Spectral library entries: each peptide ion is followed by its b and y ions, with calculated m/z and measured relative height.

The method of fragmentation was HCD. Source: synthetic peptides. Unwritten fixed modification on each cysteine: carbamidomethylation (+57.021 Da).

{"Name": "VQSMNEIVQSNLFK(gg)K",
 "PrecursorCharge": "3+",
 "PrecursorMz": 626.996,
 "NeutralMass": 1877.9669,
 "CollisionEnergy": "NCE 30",
 "x": [147.113,228.134,315.166,389.251,446.207,489.772,536.319,539.306,560.250,595.848,649.403,689.292,717.391,763.446,802.376,826.427,850.478,901.445,978.537,1029.503,1077.605,1190.689,1319.732],
 "relInt": [23,88,18,44,4,8,67,5,7,4,30,71,13,42,43,24,100,11,79,5,80,11,5],
 "assignment": ["y1","b2","b3","y2","b4","y7 2+","y3","y8 2+","b5","y9 2+","y4","b6","y11 2+","y5","b7","y13 2+","y6","b8","y7","b9","y8","y9","y10"]}

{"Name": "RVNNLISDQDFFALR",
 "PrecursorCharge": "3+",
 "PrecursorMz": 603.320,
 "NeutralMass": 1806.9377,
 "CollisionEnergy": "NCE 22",
 "x": [175.119,242.635,288.203,299.177,327.192,355.719,359.240,370.220,399.235,448.735,456.749,484.263,506.248,506.309,520.778,549.764,578.291,597.347,606.306,651.826,653.377,710.431,725.360,760.878,768.404,797.463,896.462,912.490,1011.489,1040.548,1098.521,1155.575,1211.605,1302.644],
 "relInt": [7,2,8,34,3,25,16,2,11,8,3,39,3,29,3,15,10,100,6,5,29,63,2,3,40,13,15,8,12,2,77,7,6,1],
 "assignment": ["y1","b4 2+","y2","b5 2+","y5 2+","b6 2+","y3","b3","b7 2+","y7 2+","b8 2+","b4","y8 2+","y4","b9 2+","y9 2+","b10 2+","b5","y10 2+","b11 2+","y5","b6","b12 2+","b13 2+","y6","b7","y7","b8","y8","b9","y9","b10","y10","b11"]}

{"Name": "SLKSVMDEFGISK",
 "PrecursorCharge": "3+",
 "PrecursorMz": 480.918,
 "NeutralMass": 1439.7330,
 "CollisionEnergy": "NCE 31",
 "x": [147.113,201.123,234.145,276.163,347.229,404.250,515.319,551.319,620.816,646.359,680.361,761.386,795.388,890.429],
 "relInt": [49,38,100,12,11,100,47,81,13,11,28,18,63,20],
 "assignment": ["y1","b2","y2","y5 2+","y3","y4","b5","y5","y11 2+","b6","y6","b7","y7","b8"]}